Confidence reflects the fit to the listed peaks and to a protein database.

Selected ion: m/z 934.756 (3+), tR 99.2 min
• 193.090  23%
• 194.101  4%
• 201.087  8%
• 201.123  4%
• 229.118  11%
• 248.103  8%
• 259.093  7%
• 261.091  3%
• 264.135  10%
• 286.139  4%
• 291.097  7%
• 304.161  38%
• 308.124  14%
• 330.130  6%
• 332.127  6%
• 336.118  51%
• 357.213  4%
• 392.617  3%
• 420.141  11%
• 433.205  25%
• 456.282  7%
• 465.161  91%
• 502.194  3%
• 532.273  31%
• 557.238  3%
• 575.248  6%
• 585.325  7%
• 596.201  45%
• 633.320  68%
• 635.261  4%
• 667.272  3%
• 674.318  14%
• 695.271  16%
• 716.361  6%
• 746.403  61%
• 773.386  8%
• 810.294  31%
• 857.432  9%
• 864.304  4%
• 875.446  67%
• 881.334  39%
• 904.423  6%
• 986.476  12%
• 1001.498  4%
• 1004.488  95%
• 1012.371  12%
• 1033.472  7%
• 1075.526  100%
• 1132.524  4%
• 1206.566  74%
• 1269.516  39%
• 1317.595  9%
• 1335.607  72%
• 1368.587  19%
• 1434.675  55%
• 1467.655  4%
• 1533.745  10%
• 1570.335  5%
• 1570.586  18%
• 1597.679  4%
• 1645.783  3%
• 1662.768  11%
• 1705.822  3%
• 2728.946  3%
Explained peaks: {"304.16": "y2", "433.21": "y3", "532.27": "y4", "633.32": "y5", "746.40": "y6", "875.45": "y7", "1004.49": "y8", "1075.53": "y9", "1206.57": "y10", "1335.61": "y11", "1434.68": "y12", "1533.75": "y13", "336.12": "b2", "465.16": "b3", "596.20": "b4", "695.27": "b5", "810.29": "b6", "881.33": "b7", "1012.37": "b8", "1269.52": "b10", "635.26": "b10²⁺", "1368.59": "b11", "1467.66": "b12", "857.43": "y7-H2O", "986.48": "y8-H2O", "1317.60": "y11-H2O", "308.12": "a2", "667.27": "a5", "201.09": "int. AE", "201.12": "int. TV", "229.12": "int. EV", "259.09": "int. EE", "261.09": "int. EM", "286.14": "int. VDA", "330.13": "int. AEE", "332.13": "int. EMA", "357.21": "int. KEV", "456.28": "int. KEVV"}
Putative peptide: (cam)-YDEMVDAMKEVVEMAEELTVEER, 75%
Neutral mass: 2801.246 Da

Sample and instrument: Taxonomy: Schistosoma mansoni. Sample details: material: esophageal fragment; time: adult, 45 days after mouse infection. The peptides come from proteins digested with trypsin.